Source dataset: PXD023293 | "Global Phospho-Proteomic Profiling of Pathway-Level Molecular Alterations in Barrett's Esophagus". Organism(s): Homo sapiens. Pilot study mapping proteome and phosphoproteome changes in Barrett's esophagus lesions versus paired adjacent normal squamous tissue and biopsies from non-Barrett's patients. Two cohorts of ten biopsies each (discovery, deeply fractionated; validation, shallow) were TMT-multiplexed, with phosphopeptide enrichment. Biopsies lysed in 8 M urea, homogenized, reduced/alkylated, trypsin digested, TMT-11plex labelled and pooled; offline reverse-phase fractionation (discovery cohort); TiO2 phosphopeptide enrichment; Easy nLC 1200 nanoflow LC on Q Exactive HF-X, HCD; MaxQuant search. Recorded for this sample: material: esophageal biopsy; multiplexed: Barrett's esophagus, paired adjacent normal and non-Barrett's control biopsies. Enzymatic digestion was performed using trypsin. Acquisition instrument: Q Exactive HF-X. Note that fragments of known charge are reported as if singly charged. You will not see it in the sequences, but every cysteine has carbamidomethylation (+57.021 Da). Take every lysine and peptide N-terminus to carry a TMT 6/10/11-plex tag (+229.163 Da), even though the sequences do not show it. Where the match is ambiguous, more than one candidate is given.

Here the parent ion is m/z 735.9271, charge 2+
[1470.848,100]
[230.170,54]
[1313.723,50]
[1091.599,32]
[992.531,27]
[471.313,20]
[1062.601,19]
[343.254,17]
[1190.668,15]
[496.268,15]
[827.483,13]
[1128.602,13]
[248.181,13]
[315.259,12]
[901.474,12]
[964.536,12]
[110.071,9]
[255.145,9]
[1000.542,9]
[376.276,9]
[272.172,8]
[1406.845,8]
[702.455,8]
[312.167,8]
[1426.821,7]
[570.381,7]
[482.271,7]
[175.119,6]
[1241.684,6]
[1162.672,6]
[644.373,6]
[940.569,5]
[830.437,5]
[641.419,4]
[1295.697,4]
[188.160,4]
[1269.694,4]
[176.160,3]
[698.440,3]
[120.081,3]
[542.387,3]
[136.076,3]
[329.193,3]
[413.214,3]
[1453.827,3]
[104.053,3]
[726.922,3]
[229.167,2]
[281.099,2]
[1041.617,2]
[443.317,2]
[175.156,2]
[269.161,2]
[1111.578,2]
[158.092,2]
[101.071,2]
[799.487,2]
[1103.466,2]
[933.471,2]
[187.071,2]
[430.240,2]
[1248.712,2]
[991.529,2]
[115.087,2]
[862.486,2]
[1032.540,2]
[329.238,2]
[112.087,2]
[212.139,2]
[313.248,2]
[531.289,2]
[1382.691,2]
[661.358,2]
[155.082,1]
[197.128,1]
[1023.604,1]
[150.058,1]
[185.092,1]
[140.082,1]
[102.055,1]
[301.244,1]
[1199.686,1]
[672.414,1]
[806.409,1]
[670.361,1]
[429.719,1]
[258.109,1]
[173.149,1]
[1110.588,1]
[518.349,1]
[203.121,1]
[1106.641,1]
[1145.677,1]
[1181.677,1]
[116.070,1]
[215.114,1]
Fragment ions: 175.12 y1, 272.17 y2, 329.19 y3, 430.24 y4, 531.29 y5, 644.37 y6, 830.44 y8, 901.47 y9, 1000.54 y10, 1128.60 y11, 343.25 b1, 471.31 b2, 570.38 b3, 641.42 b4, 698.44 b5, 827.48 b6, 940.57 b7, 1041.62 b8, 1199.69 b10, 158.09 y1-NH3, 255.15 y2-NH3, 312.17 y3-NH3, 413.21 y4-NH3, 1110.59 y11-H2O, 1111.58 y11-NH3, 1023.60 b8-H2O, 1181.68 b10-H2O, 315.26 a1, 443.32 a2, 542.39 a3, 799.49 a6, 726.92 parent-H2O^2, 1470.85 parent, 258.11 int(AGE), 101.07 Imm-Q, 102.06 Imm-E, 112.09 Imm-R-NH3, 230.17 whole tag
Hits: {"LQVAGEITTGPR": 0.99}
Mods: only the fixed ones
Chemical formula: C61[13C]4H112N17[15N]O20
Calculated monoisotopic mass: 1469.8405 Da
Precursor error: -0.6 ppm
Bond coverage: 11 of 11
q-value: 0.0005
Precursor neutral mass: 1469.840 Da